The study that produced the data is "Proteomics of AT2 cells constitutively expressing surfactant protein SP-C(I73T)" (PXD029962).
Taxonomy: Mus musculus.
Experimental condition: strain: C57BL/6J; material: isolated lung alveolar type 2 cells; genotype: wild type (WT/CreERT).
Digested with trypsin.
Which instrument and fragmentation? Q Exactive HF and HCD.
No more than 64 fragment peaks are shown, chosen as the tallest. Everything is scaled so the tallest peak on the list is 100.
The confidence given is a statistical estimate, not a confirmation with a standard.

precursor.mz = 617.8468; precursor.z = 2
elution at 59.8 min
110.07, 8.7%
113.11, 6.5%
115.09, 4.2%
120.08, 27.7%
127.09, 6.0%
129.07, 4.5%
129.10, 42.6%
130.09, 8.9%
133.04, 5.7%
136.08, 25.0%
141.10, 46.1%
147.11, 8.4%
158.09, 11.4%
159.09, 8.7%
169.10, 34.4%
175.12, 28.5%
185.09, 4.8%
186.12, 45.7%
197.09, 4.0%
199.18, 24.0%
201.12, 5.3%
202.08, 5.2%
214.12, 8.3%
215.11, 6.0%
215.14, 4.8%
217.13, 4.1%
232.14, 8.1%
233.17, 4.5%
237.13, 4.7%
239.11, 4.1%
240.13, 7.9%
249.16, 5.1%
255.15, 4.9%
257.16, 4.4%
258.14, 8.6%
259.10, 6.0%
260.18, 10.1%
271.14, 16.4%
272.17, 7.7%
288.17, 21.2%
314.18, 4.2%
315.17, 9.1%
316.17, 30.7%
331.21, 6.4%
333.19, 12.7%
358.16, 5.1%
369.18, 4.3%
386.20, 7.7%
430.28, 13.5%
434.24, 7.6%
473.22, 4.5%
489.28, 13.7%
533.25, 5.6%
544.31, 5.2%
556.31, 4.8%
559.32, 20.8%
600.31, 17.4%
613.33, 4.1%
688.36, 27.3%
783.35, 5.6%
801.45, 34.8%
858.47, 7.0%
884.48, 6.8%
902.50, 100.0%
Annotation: 120.08 -> immonium F, 158.09 -> y(1)-NH3, 175.12 -> y(1), 215.11 -> y(2)-NH3, 215.14 -> internal TI, 232.14 -> y(2), 314.18 -> y(3)-NH3, 316.17 -> b(2)-NH3, 331.21 -> y(3), 333.19 -> b(2), 358.16 -> internal EEV, 430.28 -> y(4), 434.24 -> b(3), 473.22 -> internal TIEE, 544.31 -> y(9)(2+), 559.32 -> y(5), 688.36 -> y(6), 801.45 -> y(7), 884.48 -> y(8)-H2O, 902.50 -> y(8)
Plausible peptides: {"FK(+57.02)TIEEVVGR": 0.85}
Error: +5.9 ppm | Protein match: Aldehyde dehydrogenase, mitochondrial (Aldh2, P47738) | Position in protein: 429-438